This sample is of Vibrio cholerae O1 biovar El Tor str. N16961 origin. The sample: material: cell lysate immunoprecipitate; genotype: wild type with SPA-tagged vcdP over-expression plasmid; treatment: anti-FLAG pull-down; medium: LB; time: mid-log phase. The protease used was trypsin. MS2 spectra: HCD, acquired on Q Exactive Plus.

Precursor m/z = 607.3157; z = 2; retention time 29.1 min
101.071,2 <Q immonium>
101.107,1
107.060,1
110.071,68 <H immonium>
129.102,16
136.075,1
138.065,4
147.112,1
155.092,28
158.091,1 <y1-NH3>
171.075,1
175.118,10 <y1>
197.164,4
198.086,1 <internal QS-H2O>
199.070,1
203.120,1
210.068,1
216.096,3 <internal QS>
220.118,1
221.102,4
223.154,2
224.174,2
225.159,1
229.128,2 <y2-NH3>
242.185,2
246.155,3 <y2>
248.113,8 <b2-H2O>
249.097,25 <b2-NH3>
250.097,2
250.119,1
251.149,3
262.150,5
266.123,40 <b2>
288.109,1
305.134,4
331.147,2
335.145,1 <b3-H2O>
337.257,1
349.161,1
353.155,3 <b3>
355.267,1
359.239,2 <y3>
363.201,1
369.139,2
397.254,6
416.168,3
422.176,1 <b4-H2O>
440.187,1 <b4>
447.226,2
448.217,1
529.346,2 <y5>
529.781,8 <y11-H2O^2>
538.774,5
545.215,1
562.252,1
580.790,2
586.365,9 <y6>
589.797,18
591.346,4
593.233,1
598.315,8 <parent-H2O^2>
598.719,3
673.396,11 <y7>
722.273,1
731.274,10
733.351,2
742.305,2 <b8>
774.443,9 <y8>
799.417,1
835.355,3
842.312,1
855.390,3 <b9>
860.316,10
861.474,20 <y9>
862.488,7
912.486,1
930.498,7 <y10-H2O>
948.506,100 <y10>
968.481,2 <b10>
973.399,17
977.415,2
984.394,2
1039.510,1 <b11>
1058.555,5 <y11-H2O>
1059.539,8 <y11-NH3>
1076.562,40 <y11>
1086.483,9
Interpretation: HQSSTSGGLIAR
Chance of being right: 99%
PTMs: none
Chemical formula: C49H84N18O18
Mass error: -3.5 ppm
Explained intensity: 66%
Backbone bonds with an ion: 11 of 11
Protein match: N-acetyltransferase domain-containing protein (VC_A0318, Q9K2P7)
Position in protein: 79-90
Species: Vibrio cholerae
Precursor neutral mass: 1212.617 Da
Order not fixed by the main ion series: none